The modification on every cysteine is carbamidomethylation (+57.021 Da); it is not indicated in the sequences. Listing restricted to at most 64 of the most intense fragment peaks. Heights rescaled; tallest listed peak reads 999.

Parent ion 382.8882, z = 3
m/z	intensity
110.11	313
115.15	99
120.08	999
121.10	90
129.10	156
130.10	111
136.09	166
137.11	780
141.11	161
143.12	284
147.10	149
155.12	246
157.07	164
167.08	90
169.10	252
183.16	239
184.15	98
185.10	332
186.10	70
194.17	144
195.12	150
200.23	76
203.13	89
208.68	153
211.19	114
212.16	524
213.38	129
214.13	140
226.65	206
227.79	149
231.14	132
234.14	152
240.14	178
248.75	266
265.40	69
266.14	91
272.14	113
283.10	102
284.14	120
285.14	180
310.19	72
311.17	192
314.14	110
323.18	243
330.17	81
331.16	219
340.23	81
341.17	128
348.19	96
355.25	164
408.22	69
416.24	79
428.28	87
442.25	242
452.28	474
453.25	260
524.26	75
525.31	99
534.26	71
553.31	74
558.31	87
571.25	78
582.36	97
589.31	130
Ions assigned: 155.12 is y1; 212.16 is y2; 341.17 is y3; 442.25 is y4; 589.31 is y5; 348.19 is b3; 558.31 is b5; 137.11 is y1-H2O; 571.25 is y5-H2O; 330.17 is b3-H2O; 194.17 is y2-H2O or b2-H2O; 195.12 is b2-NH3 or y2-NH3; 120.08 is immonium F
Assignment: NPK[Label:13C(6)15N(2)]PIFTEGK[Label:13C(6)15N(2)] (high, 99%)
Mods: a heavy SILAC label on K3 and a heavy SILAC label on K10 | Formula: C40[13C]12H83N9[15N]4O15 | Monoisotopic mass: 1145.6416 Da | Mass error: +1.1 ppm | Intensity explained: 32% | Cleavages seen: 6 of 9 | Protein match: Pyruvate dehydrogenase phosphatase regulatory subunit, mitochondrial (PDPR, Q8NCN5) | Residues: 308-317 | Taxon: Homo sapiens | Precursor neutral mass: 1145.643 Da | Residues whose order the peaks leave open: N1-K3, P4-I5

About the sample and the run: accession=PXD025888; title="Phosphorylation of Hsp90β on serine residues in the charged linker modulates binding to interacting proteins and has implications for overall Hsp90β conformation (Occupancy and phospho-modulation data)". The sample material stems from Homo sapiens. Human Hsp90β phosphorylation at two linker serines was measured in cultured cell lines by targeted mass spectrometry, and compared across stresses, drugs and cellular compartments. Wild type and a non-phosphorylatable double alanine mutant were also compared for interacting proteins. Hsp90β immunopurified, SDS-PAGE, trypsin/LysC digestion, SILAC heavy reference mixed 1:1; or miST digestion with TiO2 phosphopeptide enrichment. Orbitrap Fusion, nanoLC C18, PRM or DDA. The instrument was Orbitrap Fusion. The fragment scans are low resolution (about ±0.5 m/z).